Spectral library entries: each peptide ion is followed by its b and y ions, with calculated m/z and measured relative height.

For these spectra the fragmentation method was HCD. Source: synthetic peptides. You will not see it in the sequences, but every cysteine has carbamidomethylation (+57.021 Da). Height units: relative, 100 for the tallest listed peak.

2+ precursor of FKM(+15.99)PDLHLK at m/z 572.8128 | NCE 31
147.1128 26 y1, 260.1969 20 y2, 276.1707 53 b2,
397.2558 11 y3, 423.2061 16 b3, 435.2311 13 y7²⁺,
443.2180 10 b7²⁺, 499.2786 23 y8²⁺, 510.3398 20 y4,
722.4196 100 y6, 869.4550 67 y7, 885.4287 4 b7

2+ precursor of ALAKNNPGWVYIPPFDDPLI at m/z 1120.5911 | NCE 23
342.2387 5 y3, 457.2657 2 y4, 612.3464 4 b6,
816.4138 3 y7, 913.4666 100 y8, 952.4999 4 b9,
993.0120 1 y17²⁺, 998.5018 2 b18²⁺, 1026.5507 4 y9,
1051.5684 6 b10, 1055.0438 2 b19²⁺, 1189.6140 2 y10,
1214.6317 5 b11, 1327.7157 56 b12, 1628.8359 2 y14,
1898.9436 2 b17

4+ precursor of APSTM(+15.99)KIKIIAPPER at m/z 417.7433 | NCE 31
169.0972 8 b2, 175.1190 23 y1, 201.1108 2 y3²⁺,
249.6372 42 y4²⁺, 256.1292 1 b3, 285.1557 1 y5²⁺,
304.1616 7 y2, 329.5283 1 b9³⁺, 367.2230 1 b10³⁺,
390.9020 1 b11³⁺, 401.2143 100 y3, 423.2529 1 b12³⁺,
437.2468 4 b8²⁺, 462.2873 3 y8²⁺, 493.7888 12 b9²⁺,
498.2671 58 y4, 500.6253 1 y13³⁺, 518.8293 2 y9²⁺,
532.9763 4 y14³⁺, 550.3308 22 b10²⁺, 569.3042 16 y5,
585.8494 8 b11²⁺, 632.3073 1 b6, 682.3882 7 y6,
745.3913 1 b7, 750.4343 1 y13²⁺, 795.4723 3 y7,
873.4863 1 b8, 923.5673 1 y8, 986.5703 1 b9

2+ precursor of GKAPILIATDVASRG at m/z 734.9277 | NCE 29
186.1237 43 b2, 257.1608 42 b3, 319.1725 4 y3,
354.2136 4 b4, 390.2096 8 y4, 467.2976 10 b5,
489.2780 20 y5, 580.3817 16 b6, 604.3049 10 y6,
606.8510 49 y12²⁺, 642.3695 23 y13²⁺, 693.4658 21 b7,
697.4117 5 b14²⁺, 705.3526 28 y7, 764.5029 5 b8,
776.3897 83 y8, 889.4738 72 y9, 980.5775 4 b10,
1002.5579 58 y10, 1115.6418 12 y11, 1212.6947 100 y12,
1283.7318 21 y13

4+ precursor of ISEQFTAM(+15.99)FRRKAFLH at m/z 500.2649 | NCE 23
156.0768 5 y1, 201.1234 9 b2, 269.1608 1 y2,
330.1660 1 b3, 431.5730 1 y10³⁺, 458.2245 1 b4,
465.2556 3 y11³⁺, 487.2664 1 y4, 514.2784 7 y12³⁺,
556.9645 12 y13³⁺, 577.2996 1 b14³⁺, 599.9788 39 y14³⁺,
605.2930 1 b5, 614.9943 1 b15³⁺, 628.9894 100 y15³⁺,
646.8559 1 y10²⁺, 697.3797 1 y11²⁺, 770.9139 3 y12²⁺,
834.9432 2 y13²⁺, 865.4458 2 b14²⁺

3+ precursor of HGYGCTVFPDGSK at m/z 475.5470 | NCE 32
147.1128 9 y1, 195.0876 8 b2, 234.1448 6 y2,
252.1266 16 y5²⁺, 288.1052 1 b5²⁺, 291.1663 33 y3,
325.6609 10 y6²⁺, 338.6290 2 b6²⁺, 358.1510 8 b3,
406.1932 17 y4, 415.1725 19 b4, 503.2460 100 y5,
575.2031 24 b5, 650.3144 89 y6, 676.2508 43 b6,
749.3828 8 y7, 775.3192 20 b7, 850.4305 3 y8,
922.3876 1 b8

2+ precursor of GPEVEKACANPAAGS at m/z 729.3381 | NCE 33
106.0499 7 y1, 155.0815 35 b2, 163.0713 13 y2,
234.1084 15 y3, 284.1241 76 b3, 305.1456 6 y4,
383.1925 28 b4, 402.1983 100 y5, 436.2025 3 b8²⁺,
471.7211 5 b9²⁺, 512.2351 25 b5, 516.2413 6 y6,
528.7426 56 b10²⁺, 538.2455 3 y11²⁺, 577.2690 37 b11²⁺,
612.7875 13 b12²⁺, 640.3301 8 b6, 648.3061 5 b13²⁺,
676.8168 1 b14²⁺, 711.3672 18 b7, 818.3461 1 y9,
871.3978 12 b8, 942.4349 20 b9, 946.4411 6 y10,
1056.4779 96 b10, 1075.4836 9 y11, 1153.5306 1 b11,
1174.5521 3 y12, 1224.5677 9 b12, 1295.6049 2 b13,
1303.5947 2 y13

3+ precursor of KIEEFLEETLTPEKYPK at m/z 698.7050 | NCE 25
147.1128 6 y1, 242.1863 8 b2, 244.1656 27 y2,
268.1656 7 y4²⁺, 371.2289 4 b3, 381.2133 36 y6²⁺,
407.2289 6 y3, 431.7371 25 y7²⁺, 445.2369 4 b7²⁺,
488.2791 6 y8²⁺, 500.2715 7 b4, 509.7582 7 b8²⁺,
535.3239 10 y4, 538.8030 16 y9²⁺, 560.2820 21 b9²⁺,
603.3243 12 y10²⁺, 616.8241 3 b10²⁺, 647.3399 11 b5,
667.3479 29 b11²⁺, 667.8455 25 y11²⁺, 724.3876 6 y12²⁺,
760.4240 14 b6, 761.4192 100 y6, 797.9218 7 y13²⁺,
844.4431 3 b14²⁺, 862.4669 65 y7, 889.4666 16 b7,
925.9747 17 b15²⁺, 926.9644 60 y15²⁺, 974.5012 4 b16²⁺,
975.5510 15 y8, 983.5064 48 y16²⁺, 1018.5092 12 b8,
1076.5986 7 y9, 1119.5569 22 b9, 1205.6412 5 y10,
1232.6409 10 b10, 1333.6886 10 b11, 1334.6838 6 y11